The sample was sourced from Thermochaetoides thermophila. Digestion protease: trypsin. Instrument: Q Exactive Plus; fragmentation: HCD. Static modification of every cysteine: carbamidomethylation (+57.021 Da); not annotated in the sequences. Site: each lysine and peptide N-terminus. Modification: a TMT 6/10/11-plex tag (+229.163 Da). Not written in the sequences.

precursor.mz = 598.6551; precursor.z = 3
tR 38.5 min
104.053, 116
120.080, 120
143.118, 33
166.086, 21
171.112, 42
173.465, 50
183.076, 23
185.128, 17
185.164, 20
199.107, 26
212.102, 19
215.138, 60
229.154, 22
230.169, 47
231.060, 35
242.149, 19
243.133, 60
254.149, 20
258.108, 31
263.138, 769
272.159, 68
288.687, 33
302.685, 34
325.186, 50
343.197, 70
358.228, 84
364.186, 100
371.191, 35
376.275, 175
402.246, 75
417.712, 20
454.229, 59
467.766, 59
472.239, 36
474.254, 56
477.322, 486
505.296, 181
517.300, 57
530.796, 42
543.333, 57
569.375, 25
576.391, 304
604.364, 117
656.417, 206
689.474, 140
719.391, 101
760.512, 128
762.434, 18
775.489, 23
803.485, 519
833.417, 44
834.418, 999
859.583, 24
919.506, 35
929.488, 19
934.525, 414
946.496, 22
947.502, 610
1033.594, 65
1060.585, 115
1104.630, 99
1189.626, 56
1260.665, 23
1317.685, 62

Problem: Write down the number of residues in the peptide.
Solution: Residue count: 14.

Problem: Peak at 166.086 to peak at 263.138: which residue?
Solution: That is a gap of 97.052, so it matches proline (P) (residue mass 97.053).

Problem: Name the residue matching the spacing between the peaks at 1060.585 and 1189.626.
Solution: The residue mass of glutamate (E) is 129.043, which matches the gap of 129.041.

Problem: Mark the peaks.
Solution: 166.086 (y1), 263.138 (y2), 364.186 (y3), 358.228 (b1), 505.296 (b2), 604.364 (b3), 719.391 (b4), 834.418 (b5), 947.502 (b6), 1060.585 (b7), 1189.626 (b8), 1260.665 (b9), 1317.685 (b10), 929.488 (b6-H2O), 919.506 (a6), 143.118 (internal-GI-CO), 171.112 (internal-GI), 199.107 (internal-TP), 215.138 (internal-IT), 231.060 (internal-DD), 242.149 (internal-AGI), 243.133 (internal-LE), 254.149 (internal-GIT-H2O), 258.108 (internal-EAG), 272.159 (internal-GIT), 343.197 (internal-AGIT), 371.191 (internal-LEAG), 120.080 (imm(F)), 230.169 (cleaved tag)

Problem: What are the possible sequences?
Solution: QFVDDLLEAGITPF, almost certain

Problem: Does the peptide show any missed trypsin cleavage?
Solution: Missed sites: 0.

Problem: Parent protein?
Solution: beta-glucosidase (CTHT_0070390, G0SHK8, Chaetomium thermophilum), residues 102 to 115.

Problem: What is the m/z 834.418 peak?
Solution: m/z 834.418 is due to b5, that is, the first 5 residues (QFVDD), charge 1+.

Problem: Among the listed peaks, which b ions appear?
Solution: b1, b2, b3, b4, b5, b6, b7, b8, b9 and b10.